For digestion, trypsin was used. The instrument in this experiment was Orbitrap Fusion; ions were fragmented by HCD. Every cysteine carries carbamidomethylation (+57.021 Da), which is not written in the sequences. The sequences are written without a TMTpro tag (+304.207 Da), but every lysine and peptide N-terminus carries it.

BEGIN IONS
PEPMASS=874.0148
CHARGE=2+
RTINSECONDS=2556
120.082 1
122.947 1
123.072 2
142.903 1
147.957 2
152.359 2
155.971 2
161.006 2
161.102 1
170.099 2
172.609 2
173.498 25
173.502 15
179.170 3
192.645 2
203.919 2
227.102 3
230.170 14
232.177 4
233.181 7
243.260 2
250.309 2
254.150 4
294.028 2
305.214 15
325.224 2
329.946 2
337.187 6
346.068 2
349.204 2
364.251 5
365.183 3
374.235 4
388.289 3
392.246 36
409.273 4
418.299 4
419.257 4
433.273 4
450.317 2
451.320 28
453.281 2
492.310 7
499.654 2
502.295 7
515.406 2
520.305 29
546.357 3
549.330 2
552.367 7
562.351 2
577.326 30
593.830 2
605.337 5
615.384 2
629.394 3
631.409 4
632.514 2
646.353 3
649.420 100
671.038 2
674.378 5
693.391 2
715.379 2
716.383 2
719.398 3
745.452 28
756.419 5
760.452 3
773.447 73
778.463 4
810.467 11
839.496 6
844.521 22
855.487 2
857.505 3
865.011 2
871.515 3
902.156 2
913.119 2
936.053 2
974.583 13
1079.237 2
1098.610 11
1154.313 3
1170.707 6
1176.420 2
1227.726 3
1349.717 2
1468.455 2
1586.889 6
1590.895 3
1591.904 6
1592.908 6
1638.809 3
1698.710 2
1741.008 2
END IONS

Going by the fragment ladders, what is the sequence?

The precursor ion (m/z 874.0148, charge 2+) has a neutral mass of 1746.015 Da.

Here is the y series, read from the C-terminus and starting from water plus a proton (19.018):
y1 451.320: +432.302 = K(+304.21)
y2 552.367: +101.047 = T
y3 649.420: +97.053 = P
y4 778.463: +129.043 = E
y6 974.583: +196.120 = perhaps P + V (order unknown)
y8 1170.707: +196.124 = perhaps P + V (order unknown)
y9 1227.726: +57.019 = G
Last y ion to MH+: 519.30 = perhaps N + T, or Q + S, after taking off the terminal +304.21 (order unknown)

With a proton (1.007) as the starting point, the b ladder from the N-terminus reads:
b1 392.246: +391.239 = S with the terminal +304.21
b2 520.305: +128.059 = Q
b3 577.326: +57.021 = G
b4 674.378: +97.052 = P
b5 773.447: +99.069 = V
b? 1098.610: +325.163 = residues left unassigned
Between the last b ion and the whole peptide (MH+ - H2O): 630.40 = residues left unassigned

Sequence with mass gaps: SQGPV[196.120]EPTK.

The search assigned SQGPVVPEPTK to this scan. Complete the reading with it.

196.120: VP, 196.121 by calculation
Its calculated mass is 1746.017 Da, and the precursor gives 1746.015.

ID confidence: near certain
Peak annotations: internal-PE at 227.102, internal-GPV at 254.150, intact tag at 305.214, a1 at 364.251, b1 at 392.246, y1 at 451.320, a2 at 492.310, b2-H2O at 502.295, b2 at 520.305, a3 at 549.330, y2 at 552.367, b3 at 577.326, y3-H2O at 631.409, y3 at 649.420, b4 at 674.378, a5 at 745.452, b5-NH3 at 756.419, y4-H2O at 760.452, b5 at 773.447, y4 at 778.463, b6-NH3 at 855.487, y5-H2O at 857.505, parent-H2O(2+) at 865.011, y6 at 974.583, b8 at 1098.610, y8 at 1170.707, y9 at 1227.726